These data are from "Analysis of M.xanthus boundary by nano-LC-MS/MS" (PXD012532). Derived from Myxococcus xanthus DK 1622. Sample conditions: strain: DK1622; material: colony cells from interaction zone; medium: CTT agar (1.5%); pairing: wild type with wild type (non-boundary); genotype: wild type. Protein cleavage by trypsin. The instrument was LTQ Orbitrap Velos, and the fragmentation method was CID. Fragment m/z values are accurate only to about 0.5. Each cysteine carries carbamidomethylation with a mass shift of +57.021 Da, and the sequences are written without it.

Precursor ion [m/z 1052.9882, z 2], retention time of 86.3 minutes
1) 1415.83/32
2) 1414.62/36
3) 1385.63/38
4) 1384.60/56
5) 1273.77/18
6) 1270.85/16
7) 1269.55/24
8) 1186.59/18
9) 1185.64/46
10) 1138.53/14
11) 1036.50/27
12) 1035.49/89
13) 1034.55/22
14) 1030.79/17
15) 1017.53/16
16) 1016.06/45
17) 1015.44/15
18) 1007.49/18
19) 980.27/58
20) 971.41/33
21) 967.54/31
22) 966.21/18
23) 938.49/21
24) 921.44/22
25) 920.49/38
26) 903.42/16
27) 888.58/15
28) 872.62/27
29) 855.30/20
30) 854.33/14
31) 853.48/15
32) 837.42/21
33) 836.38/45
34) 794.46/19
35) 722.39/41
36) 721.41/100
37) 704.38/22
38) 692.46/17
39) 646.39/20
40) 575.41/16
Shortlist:
1. VDEAYITQSMMDPGAHLVAG	very likely, 90%
Modifications: none
Molecular formula: C90H141N23O31S2
Calculated monoisotopic mass: 2103.9605 Da
Precursor error: +0.6 ppm
Explained intensity: 53%
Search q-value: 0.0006
Protein: cytochrome-c oxidase (coxB, Q1CZF2)
Residues: 283-302
Organism: Myxococcus xanthus
Measured neutral mass: 2103.962 Da
Cleavage: one end was not made by the enzyme
Peak labels:
704.38 y8-NH3
721.41 y8
722.39 y8 isotope
836.38 y9
837.42 y9 isotope
872.62 y17-H2O 2+
903.42 b8-NH3
920.49 b8
921.44 b8 isotope
967.54 y10
1007.49 b9
1015.44 b19 2+
1138.53 b10
1185.64 y12
1186.59 y12 isotope
1269.55 b11
1384.60 b12
1385.63 b12 isotope
1414.62 y14